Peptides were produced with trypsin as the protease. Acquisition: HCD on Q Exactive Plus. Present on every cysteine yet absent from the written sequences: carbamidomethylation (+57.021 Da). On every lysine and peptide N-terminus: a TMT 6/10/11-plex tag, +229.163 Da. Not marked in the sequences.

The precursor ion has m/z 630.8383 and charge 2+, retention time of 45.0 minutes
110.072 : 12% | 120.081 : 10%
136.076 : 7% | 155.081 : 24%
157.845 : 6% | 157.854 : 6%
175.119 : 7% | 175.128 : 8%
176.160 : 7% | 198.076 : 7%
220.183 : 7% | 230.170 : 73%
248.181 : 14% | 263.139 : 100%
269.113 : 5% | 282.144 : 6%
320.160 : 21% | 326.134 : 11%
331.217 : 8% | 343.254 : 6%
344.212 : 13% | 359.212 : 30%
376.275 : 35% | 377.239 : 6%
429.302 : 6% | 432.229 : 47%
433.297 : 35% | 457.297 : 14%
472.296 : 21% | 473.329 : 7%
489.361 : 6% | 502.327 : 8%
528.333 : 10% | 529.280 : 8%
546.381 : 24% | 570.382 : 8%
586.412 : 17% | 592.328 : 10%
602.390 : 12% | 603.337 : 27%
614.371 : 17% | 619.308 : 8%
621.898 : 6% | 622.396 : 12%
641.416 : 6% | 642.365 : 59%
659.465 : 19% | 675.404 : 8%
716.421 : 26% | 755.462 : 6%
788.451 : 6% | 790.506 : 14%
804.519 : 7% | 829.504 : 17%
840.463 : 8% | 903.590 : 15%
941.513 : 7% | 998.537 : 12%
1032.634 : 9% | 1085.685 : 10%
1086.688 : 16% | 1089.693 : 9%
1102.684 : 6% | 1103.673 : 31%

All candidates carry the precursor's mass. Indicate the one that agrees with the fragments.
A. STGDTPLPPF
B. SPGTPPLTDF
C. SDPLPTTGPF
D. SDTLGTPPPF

(C)

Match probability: 0.99
Peak identities: 263.139 [y2], 320.160 [y3], 619.308 [y6], 432.229 [b2], 529.280 [b3], 642.365 [b4], 840.463 [b6], 941.513 [b7], 998.537 [b8], 614.371 [a4], 120.081 [imm. F], 230.170 [tag ion]